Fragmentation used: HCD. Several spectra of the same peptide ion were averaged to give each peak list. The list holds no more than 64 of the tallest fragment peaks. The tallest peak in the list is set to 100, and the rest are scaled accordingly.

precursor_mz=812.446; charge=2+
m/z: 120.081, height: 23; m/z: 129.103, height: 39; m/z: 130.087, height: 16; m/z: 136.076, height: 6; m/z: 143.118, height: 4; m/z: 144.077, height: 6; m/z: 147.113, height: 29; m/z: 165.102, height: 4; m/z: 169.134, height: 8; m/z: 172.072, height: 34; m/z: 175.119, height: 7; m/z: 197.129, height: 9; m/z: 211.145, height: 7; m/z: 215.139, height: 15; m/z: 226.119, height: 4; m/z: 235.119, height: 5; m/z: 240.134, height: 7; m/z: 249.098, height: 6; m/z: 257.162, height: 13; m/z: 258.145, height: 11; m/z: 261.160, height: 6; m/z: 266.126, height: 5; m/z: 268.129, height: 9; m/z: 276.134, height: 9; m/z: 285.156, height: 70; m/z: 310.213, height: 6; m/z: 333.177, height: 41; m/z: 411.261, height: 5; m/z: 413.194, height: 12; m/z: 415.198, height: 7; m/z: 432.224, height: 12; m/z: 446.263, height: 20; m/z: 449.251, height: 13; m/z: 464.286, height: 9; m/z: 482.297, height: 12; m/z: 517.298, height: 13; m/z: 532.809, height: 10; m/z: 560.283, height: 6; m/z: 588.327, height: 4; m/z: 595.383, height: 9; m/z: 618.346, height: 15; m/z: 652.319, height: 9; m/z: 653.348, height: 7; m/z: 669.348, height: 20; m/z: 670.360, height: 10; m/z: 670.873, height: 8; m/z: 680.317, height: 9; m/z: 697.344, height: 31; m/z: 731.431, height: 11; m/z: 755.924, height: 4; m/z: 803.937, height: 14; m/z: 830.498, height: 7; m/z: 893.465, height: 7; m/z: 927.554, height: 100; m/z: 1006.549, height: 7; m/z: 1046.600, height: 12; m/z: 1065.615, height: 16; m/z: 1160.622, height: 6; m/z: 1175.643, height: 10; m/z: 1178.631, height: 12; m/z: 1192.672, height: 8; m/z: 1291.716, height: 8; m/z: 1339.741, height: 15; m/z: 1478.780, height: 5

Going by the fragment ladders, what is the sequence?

Neutral mass 1622.877 Da (precursor m/z 812.446, 2+).

y ladder as read from the C-terminus, with water plus a proton (19.018) as the base:
y1 147.113: +128.095 = K
y(n) 333.177: +186.064 = a mass that would fit W, or A + D, or E + G
y(n) 446.263: +113.086 = L/I
y(n) 517.298: +71.035 = A
y(n) 618.346: +101.048 = T
y(n) 731.431: +113.085 = L/I
y(n) 830.498: +99.067 = V
y(n) 927.554: +97.056 = P
y(n) 1192.672: +265.118 = a mass that would fit H + Q
y(n) 1339.741: +147.069 = F
Remainder from the last y ion to MH+: 284.14 = a mass that would fit F + H, or Q + R

Take a proton (1.007) as the start and read the b series from the N-terminus:
b2 172.072: +171.065 = a mass that would fit G + N
b3 285.156: +113.084 = L/I
b4 432.224: +147.068 = F
b5 560.283: +128.059 = Q
b6 697.344: +137.061 = H
b8 893.465: +196.121 = a mass that would fit P + V
b9 1006.549: +113.084 = L/I
b11 1178.631: +172.082 = a mass that would fit A + T
b12 1291.716: +113.085 = L/I
Step from the last b ion to MH+ less water: 314.16 = a mass that would fit K + W

So far the sequence reads <171.065>LFQHPVLTAL<186.064>K, with masses in place of the unread parts. L is written for L/I.

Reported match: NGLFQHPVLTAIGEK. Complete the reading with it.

NG weighs 171.064, for the gap of 171.065.
GE weighs 186.064, for the gap of 186.064.
The whole peptide comes to 1622.878 Da, against 1622.877 measured.

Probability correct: 99%
Ion assignments: F immonium (120.081); y1-H2O (129.103); y1-NH3 (130.087); a2 (144.077); y1 (147.113); internal PV-CO (169.134); b2 (172.072); internal PV (197.129); internal LT (215.139); internal HP (235.119); a3 (257.162); y2-H2O (258.145); internal LF (261.160); internal QH (266.126); b3-NH3 (268.129); internal FQ (276.134); b3 (285.156); internal PVL (310.213); y3 (333.177); internal PVLT (411.261); internal FQH (413.194); b4-NH3 (415.198); b4 (432.224); y4 (446.263); internal PVLTA (482.297); y5 (517.298); y10^2+ (532.809); b5 (560.283); y11-NH3^2+ (588.327); internal PVLTAI (595.383); y6 (618.346); a6 (669.348); a6 isotope (670.360); b6-NH3 (680.317); b6 (697.344); y7 (731.431); precursor-NH3^2+ (803.937); y8 (830.498); b8 (893.465); y9 (927.554); b9 (1006.549); y10-H2O (1046.600); b11-H2O (1160.622); y11-NH3 (1175.643); b11 (1178.631); y11 (1192.672); b12 (1291.716); y12 (1339.741)